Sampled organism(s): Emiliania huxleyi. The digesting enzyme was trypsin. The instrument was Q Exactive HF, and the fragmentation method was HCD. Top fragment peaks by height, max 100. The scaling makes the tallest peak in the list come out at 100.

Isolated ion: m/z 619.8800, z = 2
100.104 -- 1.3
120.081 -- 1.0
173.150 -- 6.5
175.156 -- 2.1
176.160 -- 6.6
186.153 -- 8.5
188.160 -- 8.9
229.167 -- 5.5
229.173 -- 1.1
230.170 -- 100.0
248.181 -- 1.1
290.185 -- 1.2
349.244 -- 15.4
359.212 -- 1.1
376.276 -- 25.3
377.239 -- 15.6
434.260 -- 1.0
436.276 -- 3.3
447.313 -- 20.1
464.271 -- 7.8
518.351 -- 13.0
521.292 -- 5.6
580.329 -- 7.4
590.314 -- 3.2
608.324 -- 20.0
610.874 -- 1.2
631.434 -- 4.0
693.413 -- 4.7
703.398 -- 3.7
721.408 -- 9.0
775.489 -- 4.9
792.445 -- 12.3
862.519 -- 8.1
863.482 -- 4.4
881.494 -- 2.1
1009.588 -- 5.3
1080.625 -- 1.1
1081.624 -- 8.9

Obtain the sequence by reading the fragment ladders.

Precursor m/z 619.8800 at 2+ works out to 1237.745 Da neutral mass.

The y-ion series, read from the C-terminus, with a start of 19.018 (water plus a proton):
y1 376.276: +357.258 = K(+229.16)
y2 447.313: +71.037 = A
y3 518.351: +71.038 = A
y4 631.434: +113.083 = L/I
y6 775.489: +144.055 = maybe G + S; order not shown
y7 862.519: +87.030 = S
Going from the last y ion to the whole peptide (MH+): 376.23 = F with the terminal +229.16

b series from the N-terminal end, starting value H+ (1.007):
b1 377.239: +376.232 = F with the terminal +229.16
b2 464.271: +87.032 = S
b3 521.292: +57.021 = G
b4 608.324: +87.032 = S
b5 721.408: +113.084 = L/I
b6 792.445: +71.037 = A
b7 863.482: +71.037 = A
Difference between MH+ less water and the last b ion: 357.26 = K(+229.16)

With a calculated mass of 1237.744 Da, (+229.16)-FSGSLAAK(+229.16) is the matched peptide. The mass differences alone cannot distinguish L from I.

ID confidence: confident, 99%
Annotated peaks:
120.081,immonium F
230.170,cleaved tag
349.244,a_1+
376.276,y_1+
377.239,b_1+
436.276,a_2+
447.313,y_2+
464.271,b_2+
518.351,y_3+
521.292,b_3+
580.329,a_4+
590.314,b_4-H2O+
608.324,b_4+
610.874,precursor-H2O++
631.434,y_4+
693.413,a_5+
703.398,b_5-H2O+
721.408,b_5+
775.489,y_6+
792.445,b_6+
862.519,y_7+
863.482,b_7+